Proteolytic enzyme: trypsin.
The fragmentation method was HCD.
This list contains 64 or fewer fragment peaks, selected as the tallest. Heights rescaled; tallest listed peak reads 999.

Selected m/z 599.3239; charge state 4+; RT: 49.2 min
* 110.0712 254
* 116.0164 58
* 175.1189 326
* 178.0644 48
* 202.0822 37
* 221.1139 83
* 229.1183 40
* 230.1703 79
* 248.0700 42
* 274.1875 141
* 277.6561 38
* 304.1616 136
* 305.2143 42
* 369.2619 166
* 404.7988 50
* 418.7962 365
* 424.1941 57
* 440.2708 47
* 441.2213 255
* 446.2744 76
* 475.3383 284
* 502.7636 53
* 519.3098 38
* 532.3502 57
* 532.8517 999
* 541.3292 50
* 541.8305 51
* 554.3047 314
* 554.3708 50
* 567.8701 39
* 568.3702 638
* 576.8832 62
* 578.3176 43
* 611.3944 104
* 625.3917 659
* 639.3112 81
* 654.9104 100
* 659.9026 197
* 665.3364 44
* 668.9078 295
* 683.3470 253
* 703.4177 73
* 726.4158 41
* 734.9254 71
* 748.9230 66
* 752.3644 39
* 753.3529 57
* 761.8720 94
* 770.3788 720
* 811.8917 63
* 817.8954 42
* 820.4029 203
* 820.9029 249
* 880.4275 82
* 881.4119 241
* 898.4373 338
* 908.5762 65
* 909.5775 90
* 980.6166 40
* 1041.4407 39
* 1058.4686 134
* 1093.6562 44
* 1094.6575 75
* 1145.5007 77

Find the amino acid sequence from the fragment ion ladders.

For precursor m/z 599.3239 and charge 4+: neutral mass 2393.266 Da.

y series, reading in from the C-terminus, initial value water plus a proton (19.018):
y1 175.1189: +156.1011 = R
y2 304.1616: +129.0427 = E
y3 441.2213: +137.0597 = H
y4 554.3047: +113.0834 = L/I
y5 683.3470: +129.0423 = E
y6 770.3788: +87.0318 = S
y7 898.4373: +128.0585 = Q
y8 1058.4686: +160.0313 = C(+57.02)
y9 1145.5007: +87.0321 = S
How far from the last y ion to MH+? 1248.77 = an unresolved gap

Sequence with mass gaps: {1248.77}SC(cam)QSELHER. L stands for leucine or isoleucine, which have the same mass.

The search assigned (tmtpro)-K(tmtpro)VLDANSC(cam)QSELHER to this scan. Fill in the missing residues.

The gap of 1248.77 is (tmtpro)-K(tmtpro)VLDAN, calculated 1248.769.
Its calculated mass is 2393.262 Da, and the precursor gives 2393.266.

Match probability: 99%
Assigned peaks: immonium H (110.0712), y1 (175.1189), int NS (202.0822), y3²⁺ (221.1139), int LD (229.1183), int SC(cam) (248.0700), y4²⁺ (277.6561), y2 (304.1616), cleaved tag (305.2143), b1²⁺ (369.2619), b2²⁺ (418.7962), y3-NH3 (424.1941), y3 (441.2213), b3²⁺ (475.3383), b4²⁺ (532.8517), y4 (554.3047), b5²⁺ (568.3702), b6²⁺ (625.3917), b7-H2O²⁺ (659.9026), y5-H2O (665.3364), b7²⁺ (668.9078), y5 (683.3470), b8²⁺ (748.9230), y6-H2O (752.3644), y6-NH3 (753.3529), y6 (770.3788), y7-H2O (880.4275), y7-NH3 (881.4119), y7 (898.4373), y8-NH3 (1041.4407), y8 (1058.4686), y9 (1145.5007)